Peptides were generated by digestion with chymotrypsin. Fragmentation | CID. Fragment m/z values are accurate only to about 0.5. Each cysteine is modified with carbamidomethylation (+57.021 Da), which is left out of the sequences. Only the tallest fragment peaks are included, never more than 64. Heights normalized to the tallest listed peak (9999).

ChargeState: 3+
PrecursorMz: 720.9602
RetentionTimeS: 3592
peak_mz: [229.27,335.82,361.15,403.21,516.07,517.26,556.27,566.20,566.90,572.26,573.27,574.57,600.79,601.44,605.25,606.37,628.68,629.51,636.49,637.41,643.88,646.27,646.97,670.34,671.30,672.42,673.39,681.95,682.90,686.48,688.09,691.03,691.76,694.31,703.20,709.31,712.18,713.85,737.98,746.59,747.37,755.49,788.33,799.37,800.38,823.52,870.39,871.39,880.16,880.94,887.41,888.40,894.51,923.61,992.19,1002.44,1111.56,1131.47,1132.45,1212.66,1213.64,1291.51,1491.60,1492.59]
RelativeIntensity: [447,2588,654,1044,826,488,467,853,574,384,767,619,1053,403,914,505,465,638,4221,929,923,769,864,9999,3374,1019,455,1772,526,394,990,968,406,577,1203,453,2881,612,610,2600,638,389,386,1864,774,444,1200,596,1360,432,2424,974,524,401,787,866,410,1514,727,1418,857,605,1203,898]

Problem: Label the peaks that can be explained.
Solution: 403.21: y3; 573.27: y5; 670.34: y6; 335.82: y6^2+; 799.37: y7; 870.39: y8; 572.26: b6; 788.33: b8; 887.41: b9; 1002.44: b10; 1131.47: b11; 566.20: b11^2+; 1291.51: b12; 646.27: b12^2+; 681.95: b13^2+; 1491.60: b14; 746.59: b14^2+; 823.52: b16^2+; 880.16: b17^2+; 923.61: b18^2+; 992.19: b19^2+; 516.07: y9^2+ or y4; 671.30: y6 isotope; 800.38: y7 isotope; 871.39: y8 isotope; 888.40: b9 isotope; 1132.45: b11 isotope; 1492.59: b14 isotope

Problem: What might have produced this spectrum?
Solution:
1) SPGLGCTDVDECAEPGLSHC: high, 99%

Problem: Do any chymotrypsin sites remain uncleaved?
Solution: The enzyme failed to cut after L4 and L17, giving a count of 2.

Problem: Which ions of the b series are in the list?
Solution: b6, b8, b9, b10, b11, b12, b13, b14, b16, b17, b18 and b19.

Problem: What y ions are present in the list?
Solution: y3, y5, y6, y7 and y8.